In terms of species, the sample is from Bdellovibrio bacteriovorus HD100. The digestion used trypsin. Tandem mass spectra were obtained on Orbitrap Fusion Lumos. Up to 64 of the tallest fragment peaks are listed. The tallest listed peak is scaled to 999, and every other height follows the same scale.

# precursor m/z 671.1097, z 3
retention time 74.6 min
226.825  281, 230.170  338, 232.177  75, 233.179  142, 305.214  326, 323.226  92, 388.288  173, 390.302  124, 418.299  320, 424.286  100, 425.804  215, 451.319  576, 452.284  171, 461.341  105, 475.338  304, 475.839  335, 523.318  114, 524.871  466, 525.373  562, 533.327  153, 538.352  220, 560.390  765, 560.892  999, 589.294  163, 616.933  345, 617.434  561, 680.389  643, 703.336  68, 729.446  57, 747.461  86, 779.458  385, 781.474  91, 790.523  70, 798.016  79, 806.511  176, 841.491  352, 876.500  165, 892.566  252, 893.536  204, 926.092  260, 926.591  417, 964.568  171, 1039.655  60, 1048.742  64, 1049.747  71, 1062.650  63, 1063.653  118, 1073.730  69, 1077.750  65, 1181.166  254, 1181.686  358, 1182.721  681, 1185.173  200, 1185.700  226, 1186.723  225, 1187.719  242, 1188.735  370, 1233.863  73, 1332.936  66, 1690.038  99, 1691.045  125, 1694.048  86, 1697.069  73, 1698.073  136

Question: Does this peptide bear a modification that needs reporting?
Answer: Yes, it carries a TMTpro tag on the N-terminus, a TMTpro tag on K2 and a TMTpro tag on K11.

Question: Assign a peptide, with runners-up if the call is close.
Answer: (tmtpro)-LK(tmtpro)VVAIVGGDK(tmtpro) (confident)

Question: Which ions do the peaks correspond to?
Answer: whole tag = 305.214, a(1) = 390.302, b(1) = 418.299, b(2)(2+) = 425.804, y(1) = 451.319, b(3)(2+) = 475.338, b(3)(2+) iso1 = 475.839, y(8)-17(2+) = 523.318, b(4)(2+) = 524.871, b(4)(2+) iso1 = 525.373, b(5)(2+) = 560.390, b(5)(2+) iso1 = 560.892, b(6)(2+) = 616.933, y(4) = 680.389, y(5) = 779.458, b(4) = 1048.742, b(4) iso1 = 1049.747, y(8) = 1062.650

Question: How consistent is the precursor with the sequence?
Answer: Referenced to the computed m/z of 671.1080, the error is +2.5 ppm.

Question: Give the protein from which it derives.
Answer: Phosphate-binding protein (pstS, Q6MMH3), residues 218 to 228.

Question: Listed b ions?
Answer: b1, b2, b3, b4, b5 and b6.